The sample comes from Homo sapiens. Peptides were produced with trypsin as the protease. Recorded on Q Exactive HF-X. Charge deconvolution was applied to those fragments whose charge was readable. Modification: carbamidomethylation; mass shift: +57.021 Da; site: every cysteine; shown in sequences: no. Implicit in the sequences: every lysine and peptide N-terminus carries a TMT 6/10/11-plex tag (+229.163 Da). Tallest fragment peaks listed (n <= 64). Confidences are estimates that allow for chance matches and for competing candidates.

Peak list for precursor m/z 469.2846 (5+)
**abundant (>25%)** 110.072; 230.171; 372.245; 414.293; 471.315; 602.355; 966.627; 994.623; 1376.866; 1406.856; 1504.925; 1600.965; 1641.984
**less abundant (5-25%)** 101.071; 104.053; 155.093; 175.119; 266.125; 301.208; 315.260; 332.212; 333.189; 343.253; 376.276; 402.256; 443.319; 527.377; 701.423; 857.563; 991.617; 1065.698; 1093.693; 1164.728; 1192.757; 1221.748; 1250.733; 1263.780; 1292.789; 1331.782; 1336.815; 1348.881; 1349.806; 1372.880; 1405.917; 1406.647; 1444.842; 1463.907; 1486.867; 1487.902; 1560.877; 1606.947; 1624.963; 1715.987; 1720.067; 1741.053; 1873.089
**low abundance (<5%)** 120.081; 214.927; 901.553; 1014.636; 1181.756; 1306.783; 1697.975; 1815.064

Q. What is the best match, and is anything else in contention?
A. AAVMVHQLSKKEASR (very high)

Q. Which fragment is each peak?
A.
* 175.119 = y1
* 333.189 = y3
* 1263.780 = y7
* 1376.866 = y8
* 1504.925 = y9
* 1641.984 = y10
* 1741.053 = y11
* 301.208 = b1
* 372.245 = b2
* 471.315 = b3
* 602.355 = b4
* 701.423 = b5
* 1487.902 = y9-NH3
* 1624.963 = y10-NH3
* 443.319 = a3
* 266.125 = internal-HQ
* 101.071 = Q immonium
* 104.053 = M immonium
* 110.072 = H immonium
* 230.171 = cleaved tag

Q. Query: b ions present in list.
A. b1, b2, b3, b4 and b5.